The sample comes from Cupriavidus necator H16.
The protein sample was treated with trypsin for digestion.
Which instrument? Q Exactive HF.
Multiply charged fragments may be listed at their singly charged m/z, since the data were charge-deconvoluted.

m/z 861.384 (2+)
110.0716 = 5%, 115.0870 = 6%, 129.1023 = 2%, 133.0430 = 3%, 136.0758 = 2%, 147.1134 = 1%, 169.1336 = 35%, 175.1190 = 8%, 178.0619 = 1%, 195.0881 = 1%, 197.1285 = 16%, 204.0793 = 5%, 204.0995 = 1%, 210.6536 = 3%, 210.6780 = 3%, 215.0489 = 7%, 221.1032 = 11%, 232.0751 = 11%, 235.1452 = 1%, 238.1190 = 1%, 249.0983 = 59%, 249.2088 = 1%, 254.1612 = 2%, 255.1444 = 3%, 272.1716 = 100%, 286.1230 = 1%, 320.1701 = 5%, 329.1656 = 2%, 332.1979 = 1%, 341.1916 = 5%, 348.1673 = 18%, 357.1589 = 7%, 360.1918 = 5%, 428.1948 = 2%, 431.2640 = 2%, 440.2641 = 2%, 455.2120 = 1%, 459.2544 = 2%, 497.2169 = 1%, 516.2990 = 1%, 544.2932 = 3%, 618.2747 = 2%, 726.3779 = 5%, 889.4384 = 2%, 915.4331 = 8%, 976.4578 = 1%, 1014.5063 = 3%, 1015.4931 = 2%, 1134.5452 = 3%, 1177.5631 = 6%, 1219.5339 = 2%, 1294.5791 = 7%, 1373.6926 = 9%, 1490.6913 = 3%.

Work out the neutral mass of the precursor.
The m/z less the proton mass (1.00728), all multiplied by 2, is 1720.753 Da.

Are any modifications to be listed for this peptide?
Yes (carbamidomethylation on C2 and carbamidomethylation on C5).

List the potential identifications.
AC[+57.0215]PVC[+57.0215]GTSYPELDPR [99%]

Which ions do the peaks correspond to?
immonium C(cam) = 133.0430 | immonium Y = 136.0758 | y1+ = 175.1190 | a2+ = 204.0793 | b2+ = 232.0751 | y2-H2O+ = 254.1612 | y2-NH3+ = 255.1444 | y2+ = 272.1716 | internal C[+57.0215]PV = 357.1589 | b4+ = 428.1948 | internal PELD = 455.2120 | y6+ = 726.3779 | y7+ = 889.4384 | y10+ = 1134.5452 | y11+ = 1294.5791 | y13+ = 1490.6913